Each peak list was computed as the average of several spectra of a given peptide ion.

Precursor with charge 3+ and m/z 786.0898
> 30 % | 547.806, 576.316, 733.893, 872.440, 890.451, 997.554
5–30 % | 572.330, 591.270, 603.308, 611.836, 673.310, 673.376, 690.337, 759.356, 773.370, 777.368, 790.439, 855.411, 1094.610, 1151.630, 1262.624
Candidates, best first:
- FLDTNVSIPFAGPPLNTPSLQK | 90%
PTMs: none; Calculated monoisotopic mass: 2355.2474 Da; Matched intensity: 93%; Order not shown by the fragments: F1-N5, P9-F10, P14-N16, P18-K22
Fragment assignments:
y14^2+ 733.893
y10^2+ 547.806
b8-18 872.440
b8 890.451
y9 997.554
y11^2+ 576.316
b6 690.337
y10 1094.610
y5 572.330
b7-18 759.356
b7 777.368
y11 1151.630
y6 673.376
y12^2+ 611.836
b6-17 673.310
b5 591.270
b12 1262.624
y15^2+ 790.439

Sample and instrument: The sample comes from Zea mays. Fragmentation technique: CID.